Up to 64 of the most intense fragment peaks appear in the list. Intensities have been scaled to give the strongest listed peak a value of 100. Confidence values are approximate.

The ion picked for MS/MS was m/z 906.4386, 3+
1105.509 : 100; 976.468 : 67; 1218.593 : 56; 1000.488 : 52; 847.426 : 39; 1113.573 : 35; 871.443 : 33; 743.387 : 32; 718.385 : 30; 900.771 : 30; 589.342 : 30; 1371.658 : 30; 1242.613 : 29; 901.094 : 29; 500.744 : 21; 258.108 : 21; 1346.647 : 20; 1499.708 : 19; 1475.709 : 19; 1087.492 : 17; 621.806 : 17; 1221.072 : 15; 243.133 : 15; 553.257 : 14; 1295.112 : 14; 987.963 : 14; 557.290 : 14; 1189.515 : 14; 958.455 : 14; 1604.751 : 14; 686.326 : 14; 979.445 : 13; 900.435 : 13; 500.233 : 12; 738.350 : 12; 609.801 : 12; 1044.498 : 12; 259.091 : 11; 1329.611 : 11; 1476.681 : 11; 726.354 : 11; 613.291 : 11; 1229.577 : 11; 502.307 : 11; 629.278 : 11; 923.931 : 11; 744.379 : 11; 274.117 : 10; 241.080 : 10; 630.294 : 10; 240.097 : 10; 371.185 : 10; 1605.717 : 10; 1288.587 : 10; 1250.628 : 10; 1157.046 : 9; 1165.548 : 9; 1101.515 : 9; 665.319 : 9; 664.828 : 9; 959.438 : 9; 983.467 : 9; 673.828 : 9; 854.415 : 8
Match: KMQQNIQELEEQLEEEESARQK - 0.99
Modifications: none
Monoisotopic mass: 2716.2974 Da
Precursor error: -1.3 ppm
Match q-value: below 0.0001
Identified fragments: 240.097 internal QE-H2O, 241.080 internal EE-H2O, 243.133 internal EL, 258.108 internal QE, 259.091 internal EE, 500.233 internal QELE, 500.744 b8 2+, 502.307 y4, 553.257 y9 2+, 557.290 b9 2+, 589.342 y5, 609.801 y10 2+, 613.291 b10-NH3 2+, 621.806 b10 2+, 630.294 b5, 664.828 y11-H2O 2+, 665.319 y11-NH3 2+, 673.828 y11 2+, 686.326 b11 2+, 718.385 y6, 726.354 b6-NH3, 738.350 y12 2+, 743.387 b6, 847.426 y7, 854.415 b7-NH3, 871.443 b7, 900.435 parent-H2O 3+, 900.771 parent-NH3 3+, 923.931 y15 2+, 958.455 y8-H2O, 959.438 y8-NH3, 976.468 y8, 979.445 y16-NH3 2+, 983.467 b8-NH3, 987.963 y16 2+, 1000.488 b8, 1044.498 y17 2+, 1087.492 y9-H2O, 1101.515 y18 2+, 1105.509 y9, 1113.573 b9, 1157.046 y19-NH3 2+, 1165.548 y19 2+, 1218.593 y10, 1221.072 y20-NH3 2+, 1229.577 y20 2+, 1242.613 b10, 1295.112 y21 2+, 1329.611 y11-NH3, 1346.647 y11, 1371.658 b11, 1475.709 y12, 1499.708 b12, 1604.751 y13

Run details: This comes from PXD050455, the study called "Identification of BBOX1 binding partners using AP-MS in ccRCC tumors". Sample from Homo sapiens. Proteins were subjected to digestion with trypsin. MS2 spectra: HCD, acquired on Q Exactive HF.